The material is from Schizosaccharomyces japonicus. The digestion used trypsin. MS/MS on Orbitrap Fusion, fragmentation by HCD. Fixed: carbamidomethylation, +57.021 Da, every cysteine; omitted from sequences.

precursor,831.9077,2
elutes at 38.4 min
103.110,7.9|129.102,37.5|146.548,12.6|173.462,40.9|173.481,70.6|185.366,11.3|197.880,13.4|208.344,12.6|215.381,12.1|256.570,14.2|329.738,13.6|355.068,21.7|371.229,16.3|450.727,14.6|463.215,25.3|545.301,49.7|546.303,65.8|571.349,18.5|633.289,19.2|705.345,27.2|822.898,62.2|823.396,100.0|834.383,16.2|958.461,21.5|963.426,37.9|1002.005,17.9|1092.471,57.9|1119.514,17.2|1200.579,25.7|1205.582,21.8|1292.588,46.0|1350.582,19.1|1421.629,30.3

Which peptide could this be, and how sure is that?
KIESLEEELENSDK
Estimated confidence: very strong, 99%

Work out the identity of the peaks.
p-NH3 2+: 823.40
p-H2O 2+: 822.90
y9: 1092.47
y11: 1292.59
y8: 963.43
y1-H2O: 129.10
y12: 1421.63
y6: 705.35
y4: 463.22
b5: 571.35
b3: 371.23
y7: 834.38

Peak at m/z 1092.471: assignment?
The peak at m/z 1092.471 is the ion y9, which here means the last 9 residues (EEELENSDK), charge 1+.

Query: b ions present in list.
b3 and b5.

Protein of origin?
Tropomyosin (cdc8, B6K811), residues 87 to 100.